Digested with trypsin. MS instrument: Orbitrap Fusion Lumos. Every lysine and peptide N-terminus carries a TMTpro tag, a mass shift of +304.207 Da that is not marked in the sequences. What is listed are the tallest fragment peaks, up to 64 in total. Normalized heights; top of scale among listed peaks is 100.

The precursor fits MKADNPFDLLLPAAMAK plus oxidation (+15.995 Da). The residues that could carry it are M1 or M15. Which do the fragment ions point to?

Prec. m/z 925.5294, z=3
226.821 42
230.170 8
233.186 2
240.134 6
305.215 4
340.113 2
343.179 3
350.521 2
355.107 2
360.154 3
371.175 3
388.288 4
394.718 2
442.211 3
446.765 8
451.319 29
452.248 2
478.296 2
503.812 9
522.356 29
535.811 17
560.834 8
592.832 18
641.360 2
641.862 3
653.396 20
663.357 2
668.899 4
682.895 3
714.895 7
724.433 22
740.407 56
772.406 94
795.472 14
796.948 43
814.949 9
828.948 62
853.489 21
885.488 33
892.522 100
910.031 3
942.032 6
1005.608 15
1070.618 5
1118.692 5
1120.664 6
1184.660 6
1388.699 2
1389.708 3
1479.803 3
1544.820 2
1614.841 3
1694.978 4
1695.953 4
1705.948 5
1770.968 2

The modification resides on M1; written in full, M(ox)KADNPFDLLLPAAMAK. Ion(s) b8++ at 772.406, b9++ at 828.948 and y6 at 892.522: match for M1, no match for M15.

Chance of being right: 99%
Ions assigned: 240.134 int PAA, 305.215 intact tag, 360.154 int PFD, 371.175 int PAAM, 442.211 int PAAMA, 446.765 y6++, 451.319 y1, 452.248 b1, 478.296 b3++, 522.356 y2, 535.811 b4++, 592.832 b5++, 641.360 b6++, 641.862 b6++ isotope, 653.396 y3, 714.895 b7++, 724.433 y4, 772.406 b8++, 795.472 y5, 828.948 b9++, 885.488 b10++, 892.522 y6, 942.032 b11++, 1005.608 y7, 1070.618 b4, 1118.692 y8, 1120.664 b5-CH4SO, 1184.660 b5, 1479.803 b8-CH4SO